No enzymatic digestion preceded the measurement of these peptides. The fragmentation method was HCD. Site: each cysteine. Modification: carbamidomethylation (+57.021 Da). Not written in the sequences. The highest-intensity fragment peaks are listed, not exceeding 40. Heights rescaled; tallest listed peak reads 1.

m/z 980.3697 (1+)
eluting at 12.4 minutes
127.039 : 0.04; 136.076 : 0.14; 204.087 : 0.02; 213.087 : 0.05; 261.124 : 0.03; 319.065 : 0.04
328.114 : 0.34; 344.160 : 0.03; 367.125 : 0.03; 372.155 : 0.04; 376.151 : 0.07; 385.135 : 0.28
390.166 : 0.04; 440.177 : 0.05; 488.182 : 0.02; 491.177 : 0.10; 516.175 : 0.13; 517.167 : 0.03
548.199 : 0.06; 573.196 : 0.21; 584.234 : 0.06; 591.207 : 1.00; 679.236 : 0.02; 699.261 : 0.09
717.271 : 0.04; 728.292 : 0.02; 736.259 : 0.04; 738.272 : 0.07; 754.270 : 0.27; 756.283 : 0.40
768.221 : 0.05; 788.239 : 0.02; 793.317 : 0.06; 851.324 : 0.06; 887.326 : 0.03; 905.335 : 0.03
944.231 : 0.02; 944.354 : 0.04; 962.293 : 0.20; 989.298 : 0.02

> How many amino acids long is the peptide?
9 residues long.

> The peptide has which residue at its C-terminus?
That is glycine (G).

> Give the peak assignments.
136.08	imm(Y)
213.09	internal PD
261.12	internal PY
328.11	internal PDD
376.15	internal YPD
385.14	internal PDDG
390.17	b3
491.18	internal YPDD
516.18	internal PDDGM
573.20	y6-H2O
584.23	b5-H2O
591.21	y6
699.26	b6-H2O
717.27	b6
736.26	y7-H2O
754.27	y7
756.28	b7-H2O
851.32	y8
887.33	b8-H2O
905.34	b8

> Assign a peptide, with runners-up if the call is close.
EPYPDDGMG
Certainty: near certain, 99%
Alternatives: nothing close